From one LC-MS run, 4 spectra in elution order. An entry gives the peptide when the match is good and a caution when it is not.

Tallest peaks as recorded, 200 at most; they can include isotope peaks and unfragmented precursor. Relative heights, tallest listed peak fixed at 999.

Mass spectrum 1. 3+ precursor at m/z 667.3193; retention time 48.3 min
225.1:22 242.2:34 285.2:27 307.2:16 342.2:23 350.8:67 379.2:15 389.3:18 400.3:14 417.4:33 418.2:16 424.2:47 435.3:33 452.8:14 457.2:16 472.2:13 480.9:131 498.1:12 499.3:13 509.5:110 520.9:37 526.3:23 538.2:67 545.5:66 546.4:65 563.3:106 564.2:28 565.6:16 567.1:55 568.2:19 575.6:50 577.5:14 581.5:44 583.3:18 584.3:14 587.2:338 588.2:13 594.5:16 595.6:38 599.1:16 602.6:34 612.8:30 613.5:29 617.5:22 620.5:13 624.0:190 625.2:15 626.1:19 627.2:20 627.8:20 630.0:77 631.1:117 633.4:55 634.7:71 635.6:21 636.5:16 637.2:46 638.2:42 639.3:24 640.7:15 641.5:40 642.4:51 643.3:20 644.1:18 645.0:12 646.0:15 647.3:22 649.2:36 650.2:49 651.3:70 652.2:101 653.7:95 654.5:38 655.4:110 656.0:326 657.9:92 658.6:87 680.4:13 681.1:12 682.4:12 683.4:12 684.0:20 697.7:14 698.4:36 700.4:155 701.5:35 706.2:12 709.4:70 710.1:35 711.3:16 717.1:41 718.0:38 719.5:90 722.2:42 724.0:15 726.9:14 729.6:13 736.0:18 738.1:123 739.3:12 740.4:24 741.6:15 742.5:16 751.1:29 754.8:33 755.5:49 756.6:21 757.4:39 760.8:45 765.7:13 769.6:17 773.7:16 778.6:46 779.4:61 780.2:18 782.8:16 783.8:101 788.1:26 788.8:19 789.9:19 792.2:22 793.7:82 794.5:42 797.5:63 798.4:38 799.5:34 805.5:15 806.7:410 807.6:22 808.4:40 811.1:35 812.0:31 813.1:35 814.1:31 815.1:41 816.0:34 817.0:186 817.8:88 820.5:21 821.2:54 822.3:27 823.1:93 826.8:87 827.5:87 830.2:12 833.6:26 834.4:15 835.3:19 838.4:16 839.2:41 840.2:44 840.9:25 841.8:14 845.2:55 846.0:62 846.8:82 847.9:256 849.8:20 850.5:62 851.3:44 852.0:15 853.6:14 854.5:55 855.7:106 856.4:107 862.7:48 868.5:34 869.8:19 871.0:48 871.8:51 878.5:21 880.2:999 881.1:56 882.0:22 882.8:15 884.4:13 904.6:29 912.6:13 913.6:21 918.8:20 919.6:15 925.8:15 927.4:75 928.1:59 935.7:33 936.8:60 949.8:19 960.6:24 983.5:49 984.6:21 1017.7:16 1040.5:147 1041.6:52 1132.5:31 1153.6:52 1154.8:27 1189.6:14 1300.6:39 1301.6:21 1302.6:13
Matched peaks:
  242.2 b(2)
  480.9 y(7)^2+
  563.3 y(4)
  564.2 y(4) 13C
  587.2 y(14)^3+
  652.2 y(11)^2+
  698.4 b(5)
  700.4 y(5)
  701.5 y(5) 13C
  719.5 b(12)^2+
  783.8 b(13)^2+
  806.7 y(13)^2+
  847.9 b(14)^2+
  868.5 b(7)
  880.2 y(14)^2+
  960.6 y(7)
  1040.5 b(9)
  1041.6 b(9) 13C
  1132.5 y(9)
  1153.6 b(10)
  1154.8 b(10) 13C
  1300.6 b(11)
  1301.6 b(11) 13C
Best candidate: LQFH[Carbamidomethyl]DVAGDIFHQQC[Carbamidomethyl]K
ID confidence: 0.50
Close rivals: LQFHD[Carbamidomethyl]VAGDIFHQQC[Carbamidomethyl]K, probability 0.20; something unlisted, probability 0.30
The site of the modification is ambiguous.

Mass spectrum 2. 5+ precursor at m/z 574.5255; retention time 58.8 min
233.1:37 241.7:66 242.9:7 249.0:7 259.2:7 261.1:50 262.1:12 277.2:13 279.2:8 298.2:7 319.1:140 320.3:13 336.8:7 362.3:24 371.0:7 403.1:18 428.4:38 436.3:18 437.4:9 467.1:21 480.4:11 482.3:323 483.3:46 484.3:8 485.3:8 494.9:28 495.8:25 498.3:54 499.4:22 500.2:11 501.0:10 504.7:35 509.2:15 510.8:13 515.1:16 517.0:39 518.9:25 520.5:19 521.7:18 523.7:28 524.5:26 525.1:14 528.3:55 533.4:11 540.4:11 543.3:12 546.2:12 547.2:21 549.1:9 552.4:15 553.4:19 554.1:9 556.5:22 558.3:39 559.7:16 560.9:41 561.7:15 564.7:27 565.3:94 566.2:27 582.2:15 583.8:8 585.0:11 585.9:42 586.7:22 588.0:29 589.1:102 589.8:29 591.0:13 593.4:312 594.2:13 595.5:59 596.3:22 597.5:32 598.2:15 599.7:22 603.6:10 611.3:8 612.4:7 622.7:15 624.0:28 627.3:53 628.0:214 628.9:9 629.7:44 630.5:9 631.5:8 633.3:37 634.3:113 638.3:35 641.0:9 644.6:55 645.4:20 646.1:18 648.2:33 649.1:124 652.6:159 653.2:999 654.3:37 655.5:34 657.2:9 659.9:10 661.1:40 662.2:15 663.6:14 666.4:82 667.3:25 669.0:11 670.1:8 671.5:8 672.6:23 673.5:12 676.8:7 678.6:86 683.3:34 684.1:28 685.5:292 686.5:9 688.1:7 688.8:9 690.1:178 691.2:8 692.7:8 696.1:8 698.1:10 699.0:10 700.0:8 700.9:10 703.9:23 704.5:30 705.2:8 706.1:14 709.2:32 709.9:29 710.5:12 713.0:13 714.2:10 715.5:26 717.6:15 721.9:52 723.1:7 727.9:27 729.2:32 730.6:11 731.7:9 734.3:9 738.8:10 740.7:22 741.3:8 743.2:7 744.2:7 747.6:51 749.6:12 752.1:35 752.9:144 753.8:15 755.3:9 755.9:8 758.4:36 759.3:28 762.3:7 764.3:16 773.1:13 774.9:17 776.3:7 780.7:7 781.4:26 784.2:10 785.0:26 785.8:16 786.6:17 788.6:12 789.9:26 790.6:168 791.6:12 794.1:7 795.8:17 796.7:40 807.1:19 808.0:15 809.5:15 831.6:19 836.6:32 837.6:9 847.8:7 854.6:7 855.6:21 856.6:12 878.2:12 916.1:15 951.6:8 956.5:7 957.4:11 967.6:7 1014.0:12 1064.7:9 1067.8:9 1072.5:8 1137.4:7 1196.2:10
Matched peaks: no ion series assigned
Best candidate: no peptide assigned

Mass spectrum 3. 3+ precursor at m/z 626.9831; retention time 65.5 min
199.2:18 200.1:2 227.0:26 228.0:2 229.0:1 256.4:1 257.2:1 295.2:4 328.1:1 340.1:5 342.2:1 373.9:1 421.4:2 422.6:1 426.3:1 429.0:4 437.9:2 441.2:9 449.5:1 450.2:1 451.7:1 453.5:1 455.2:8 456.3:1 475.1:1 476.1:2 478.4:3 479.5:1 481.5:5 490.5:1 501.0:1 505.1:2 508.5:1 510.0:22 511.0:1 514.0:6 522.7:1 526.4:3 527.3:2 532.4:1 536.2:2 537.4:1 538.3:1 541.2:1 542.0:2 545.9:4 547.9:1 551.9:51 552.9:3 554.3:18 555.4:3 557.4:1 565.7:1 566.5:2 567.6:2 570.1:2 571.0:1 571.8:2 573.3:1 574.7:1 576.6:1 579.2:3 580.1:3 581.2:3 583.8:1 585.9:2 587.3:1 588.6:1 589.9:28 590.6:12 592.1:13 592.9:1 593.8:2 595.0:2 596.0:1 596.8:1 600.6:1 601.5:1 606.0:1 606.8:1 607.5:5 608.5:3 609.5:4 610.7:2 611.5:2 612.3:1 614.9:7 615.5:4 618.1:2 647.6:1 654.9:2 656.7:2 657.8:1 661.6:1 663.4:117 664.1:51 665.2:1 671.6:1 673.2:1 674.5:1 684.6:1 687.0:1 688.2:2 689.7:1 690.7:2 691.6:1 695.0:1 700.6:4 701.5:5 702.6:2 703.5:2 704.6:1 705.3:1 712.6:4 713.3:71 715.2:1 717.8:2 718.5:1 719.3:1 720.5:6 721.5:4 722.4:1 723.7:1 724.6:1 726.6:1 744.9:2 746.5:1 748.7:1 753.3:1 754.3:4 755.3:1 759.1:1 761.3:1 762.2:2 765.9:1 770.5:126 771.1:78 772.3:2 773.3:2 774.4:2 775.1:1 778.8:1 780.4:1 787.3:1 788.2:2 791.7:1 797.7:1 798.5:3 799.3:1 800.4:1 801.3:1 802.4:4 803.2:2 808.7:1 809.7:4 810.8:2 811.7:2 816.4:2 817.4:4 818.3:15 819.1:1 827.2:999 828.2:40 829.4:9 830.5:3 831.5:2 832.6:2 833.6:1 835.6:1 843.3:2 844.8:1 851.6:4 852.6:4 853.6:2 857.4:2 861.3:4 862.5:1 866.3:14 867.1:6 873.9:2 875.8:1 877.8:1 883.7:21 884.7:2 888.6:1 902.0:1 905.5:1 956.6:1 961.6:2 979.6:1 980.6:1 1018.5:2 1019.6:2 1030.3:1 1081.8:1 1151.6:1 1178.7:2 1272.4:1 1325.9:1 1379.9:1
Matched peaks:
  227.0 b(2)
  510.0 y(8)^2+
  551.9 y(13)^3+
  589.9 y(9)^2+
  663.4 y(10)^2+
  770.5 y(12)^2+
  827.2 y(13)^2+
  883.7 y(14)^2+
Best candidate: LILDVFC[Carbamidomethyl]GSQMH[Carbamidomethyl]FVR
ID confidence: 0.25
Close rivals: LILDVFC[Carbamidomethyl]GSQM[Carbamidomethyl]HFVR, probability 0.15; something unlisted, probability 0.60
The site of the modification is ambiguous.

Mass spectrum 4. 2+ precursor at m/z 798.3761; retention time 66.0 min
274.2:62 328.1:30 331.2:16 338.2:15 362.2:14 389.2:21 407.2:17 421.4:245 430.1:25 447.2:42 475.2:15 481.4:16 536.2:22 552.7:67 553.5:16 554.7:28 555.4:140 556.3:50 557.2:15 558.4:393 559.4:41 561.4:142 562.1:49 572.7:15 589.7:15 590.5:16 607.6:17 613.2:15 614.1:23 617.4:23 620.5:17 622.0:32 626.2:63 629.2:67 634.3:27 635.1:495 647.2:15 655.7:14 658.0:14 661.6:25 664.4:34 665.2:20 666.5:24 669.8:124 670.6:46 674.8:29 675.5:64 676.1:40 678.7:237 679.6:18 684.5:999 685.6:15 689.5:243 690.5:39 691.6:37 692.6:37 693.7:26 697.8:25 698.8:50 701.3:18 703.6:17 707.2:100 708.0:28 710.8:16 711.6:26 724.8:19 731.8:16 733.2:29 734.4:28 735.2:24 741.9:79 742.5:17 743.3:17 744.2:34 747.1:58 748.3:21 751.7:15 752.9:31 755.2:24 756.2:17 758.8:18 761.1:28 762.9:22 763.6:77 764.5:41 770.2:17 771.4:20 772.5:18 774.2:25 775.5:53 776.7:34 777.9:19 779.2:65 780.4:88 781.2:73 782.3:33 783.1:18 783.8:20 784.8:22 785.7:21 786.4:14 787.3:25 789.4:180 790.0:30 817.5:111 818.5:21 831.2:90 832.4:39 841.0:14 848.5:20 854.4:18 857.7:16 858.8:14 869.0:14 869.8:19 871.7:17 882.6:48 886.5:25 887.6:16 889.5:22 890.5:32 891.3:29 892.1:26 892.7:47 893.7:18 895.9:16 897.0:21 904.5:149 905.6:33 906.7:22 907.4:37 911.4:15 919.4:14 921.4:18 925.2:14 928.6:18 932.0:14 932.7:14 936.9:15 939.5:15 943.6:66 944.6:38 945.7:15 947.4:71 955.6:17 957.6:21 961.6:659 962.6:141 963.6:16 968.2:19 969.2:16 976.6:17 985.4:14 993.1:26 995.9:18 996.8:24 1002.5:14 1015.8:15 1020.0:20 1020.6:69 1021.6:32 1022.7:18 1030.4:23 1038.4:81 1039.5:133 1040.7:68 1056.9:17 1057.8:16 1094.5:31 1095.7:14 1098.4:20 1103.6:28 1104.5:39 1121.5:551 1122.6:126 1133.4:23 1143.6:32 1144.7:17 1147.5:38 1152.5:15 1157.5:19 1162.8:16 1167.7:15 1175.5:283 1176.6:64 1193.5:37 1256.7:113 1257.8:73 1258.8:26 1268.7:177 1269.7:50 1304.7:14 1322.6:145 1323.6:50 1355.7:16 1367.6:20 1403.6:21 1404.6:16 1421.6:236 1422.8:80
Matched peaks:
  274.2 y(2)
  421.4 y(3)
  558.4 y(4)
  559.4 y(4) 13C
  561.4 y(9)^2+
  617.4 b(5)-H2O
  635.1 y(10)^2+
  684.5 y(11)^2+
  689.5 y(5)
  690.5 y(5) 13C
  789.4 prec-H2O^2+
  817.5 y(6)
  818.5 y(6) 13C
  889.5 b(8)-H2O
  890.5 b(8)-NH3
  904.5 y(7)
  905.6 y(7) 13C
  907.4 b(8)
  943.6 y(8)-H2O
  961.6 y(8)
  962.6 y(8) 13C
  1038.4 b(9)
  1103.6 y(9)-H2O
  1104.5 y(9)-NH3
  1121.5 y(9)
  1122.6 y(9) 13C
  1175.5 b(10)
  1176.6 b(10) 13C
  1268.7 y(10)
  1269.7 y(10) 13C
  1322.6 b(11)
  1323.6 b(11) 13C
  1367.6 y(11)
  1421.6 b(12)
  1422.8 b(12) 13C
Best candidate: LDVFC[Carbamidomethyl]GSQMHFVR
ID confidence: 0.99
Close rivals: none
Bonds covered: 11 of 12

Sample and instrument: Origin (species): Homo sapiens. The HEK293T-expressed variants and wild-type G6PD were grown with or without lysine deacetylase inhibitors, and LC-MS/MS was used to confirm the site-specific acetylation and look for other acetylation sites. Experimental condition: genotype: G6PD site-specific acetyl-lysine K432; extract: in-gel trypsin digest of G6PD band. Digested with trypsin. Tandem mass spectra were obtained on LTQ Orbitrap by means of CID fragmentation. Fragment m/z values are accurate only to about 0.5.